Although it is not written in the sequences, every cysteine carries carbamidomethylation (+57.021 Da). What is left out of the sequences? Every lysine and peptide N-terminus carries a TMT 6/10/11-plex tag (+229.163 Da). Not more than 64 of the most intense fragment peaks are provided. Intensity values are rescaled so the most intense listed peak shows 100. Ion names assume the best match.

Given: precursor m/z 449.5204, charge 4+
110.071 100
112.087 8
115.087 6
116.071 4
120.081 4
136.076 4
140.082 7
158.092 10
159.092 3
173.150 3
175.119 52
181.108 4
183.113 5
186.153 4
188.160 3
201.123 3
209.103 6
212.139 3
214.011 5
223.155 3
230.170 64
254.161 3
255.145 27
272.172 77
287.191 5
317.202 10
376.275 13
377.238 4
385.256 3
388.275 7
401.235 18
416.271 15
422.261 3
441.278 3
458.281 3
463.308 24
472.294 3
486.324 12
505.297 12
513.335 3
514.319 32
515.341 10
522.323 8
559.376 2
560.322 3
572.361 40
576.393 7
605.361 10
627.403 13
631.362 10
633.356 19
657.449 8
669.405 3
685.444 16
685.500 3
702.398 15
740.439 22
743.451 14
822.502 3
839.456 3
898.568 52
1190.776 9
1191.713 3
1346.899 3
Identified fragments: 175.119 (y1), 272.172 (y2), 317.202 (b1), 416.271 (b2), 515.341 (b3), 572.361 (b4), 685.444 (b5), 822.502 (b6), 158.092 (y1-17), 254.161 (y2-18), 255.145 (y2-17), 388.275 (a2), 657.449 (a5), 181.108 (int HA-28), 209.103 (int HA), 560.322 (int SKD), 631.362 (int ASKD), 110.071 (immonium H), 112.087 (immonium R-17), 230.170 (intact tag)
Best candidate: SVVGLHAASKDPR
Conf.: confident
Modified residues: only the fixed ones
Monoisotopic mass: 1794.0518 Da
Intensity explained: 55%
Measured neutral mass: 1794.052 Da

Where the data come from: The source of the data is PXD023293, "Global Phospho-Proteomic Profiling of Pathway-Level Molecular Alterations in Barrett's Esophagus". The sample derives from Homo sapiens. Experimental condition: material: esophageal biopsy; multiplexed: Barrett's esophagus, paired adjacent normal and non-Barrett's control biopsies. The sample was digested using trypsin. The instrument in this experiment was Q Exactive HF-X. Charge deconvolution was applied to those fragments whose charge was readable.